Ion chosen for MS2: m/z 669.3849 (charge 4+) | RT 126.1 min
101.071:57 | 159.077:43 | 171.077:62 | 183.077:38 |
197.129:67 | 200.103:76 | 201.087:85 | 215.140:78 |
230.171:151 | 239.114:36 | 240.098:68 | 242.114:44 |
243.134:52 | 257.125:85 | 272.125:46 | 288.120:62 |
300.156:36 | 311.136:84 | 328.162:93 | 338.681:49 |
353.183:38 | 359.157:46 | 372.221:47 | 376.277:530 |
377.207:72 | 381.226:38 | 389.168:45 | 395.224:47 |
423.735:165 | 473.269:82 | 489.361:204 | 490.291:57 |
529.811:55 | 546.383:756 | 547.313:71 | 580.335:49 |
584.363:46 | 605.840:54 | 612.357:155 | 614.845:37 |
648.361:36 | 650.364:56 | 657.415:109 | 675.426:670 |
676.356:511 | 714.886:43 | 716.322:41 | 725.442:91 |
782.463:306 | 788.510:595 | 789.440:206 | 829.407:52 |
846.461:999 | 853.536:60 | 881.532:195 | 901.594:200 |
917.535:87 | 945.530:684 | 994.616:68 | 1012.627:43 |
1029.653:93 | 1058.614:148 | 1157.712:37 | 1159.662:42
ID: [TMT6plex]-M[Oxidation]LGEIGVLTSAEAQQIIEGLK[TMT6plex]
Estimated confidence: 0.99
PTMs: a TMT 6/10/11-plex tag on the N-terminus, oxidation on M1 and a TMT 6/10/11-plex tag on K21
Explained intensity: 86%
Protein: Argininosuccinate lyase (argH, B8FWX3)
Position in protein: 43-63
Observed mass: 2673.510 Da
Order not fixed by the main ion series: S10-A13
Ion assignments: y1 (376.277) | y2 (489.361) | y3 (546.383) | y4 (675.426) | y5 (788.510) | y6 (901.594) | y7 (1029.653) | y8 (1157.712) | b1 (377.207) | b2 (490.291) | b3 (547.313) | b4 (676.356) | b5 (789.440) | b6 (846.461) | b7 (945.530) | b8 (1058.614) | b9 (1159.662) | y4-H2O (657.415) | y7-NH3 (1012.627) | b4-CH4SO (612.357) | b5-CH4SO (725.442) | b6-CH4SO (782.463) | b7-CH4SO (881.532) | b8-CH4SO (994.616) | a4 (648.361) | a7 (917.535) | int SA (159.077) | int AE-H2O (183.077) | int LT-H2O (197.129) | int AQ (200.103) | int AE (201.087) | int LT (215.140) | int EI (243.134) | int QQ (257.125) | int AEA (272.125) | int SAE (288.120) | int LGE (300.156) | int AQQ (328.162) | int SAEA (359.157) | int TSAE (389.168) | Q immonium (101.071) | tag ion (230.171)

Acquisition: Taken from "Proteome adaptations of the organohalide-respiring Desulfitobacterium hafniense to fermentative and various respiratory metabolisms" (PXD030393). The sample comes from Desulfitobacterium hafniense DCB-2. Sample conditions: strain: DCB-2; material: cells; extract: OFF-Gel peptide fraction; fraction: 01. Enzymatic digestion was performed using trypsin. Instrument: Orbitrap Fusion Lumos (fragmentation by HCD).